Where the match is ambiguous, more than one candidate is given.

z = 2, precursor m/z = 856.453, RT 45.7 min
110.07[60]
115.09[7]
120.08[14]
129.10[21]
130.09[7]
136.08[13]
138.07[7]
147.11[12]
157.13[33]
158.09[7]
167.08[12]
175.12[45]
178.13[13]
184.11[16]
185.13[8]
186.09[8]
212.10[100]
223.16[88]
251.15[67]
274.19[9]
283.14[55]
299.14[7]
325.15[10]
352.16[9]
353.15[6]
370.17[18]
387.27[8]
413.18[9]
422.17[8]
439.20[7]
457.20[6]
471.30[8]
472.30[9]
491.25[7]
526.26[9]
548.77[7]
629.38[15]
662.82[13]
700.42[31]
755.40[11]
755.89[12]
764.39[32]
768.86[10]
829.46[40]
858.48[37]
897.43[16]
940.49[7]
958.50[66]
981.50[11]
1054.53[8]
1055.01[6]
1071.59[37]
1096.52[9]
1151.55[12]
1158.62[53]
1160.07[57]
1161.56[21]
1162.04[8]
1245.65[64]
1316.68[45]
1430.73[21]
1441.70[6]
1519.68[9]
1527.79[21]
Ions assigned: y1 175.12, y2 274.19, y3 387.27, y5 629.38, y6 700.42, y7 829.46, y8 958.50, y9 1071.59, y10 1158.62, y11 1245.65, y12 1316.68, y13 1430.73, y14 1527.79, y14(2+) 764.39, b2 185.13, y1-NH3 158.09, y8-H2O 940.49, y14-H2O(2+) 755.40, y14-NH3(2+) 755.89, a2 157.13, int. PN-CO 184.11, int. NA 186.09, int. PN 212.10, int. PNA 283.14, int. PNAS 370.17, int. PNASS 457.20
Best hit: AIPNASSLEEANQIVR [confident, 99%]
PTMs: none; Molecular formula: C72H122N22O26; Theoretical neutral mass: 1710.8901 Da; Share of listed intensity explained: 55%; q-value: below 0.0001; Neutral mass: 1710.891 Da

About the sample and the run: Proteolysis was carried out with trypsin. Fragmented using HCD.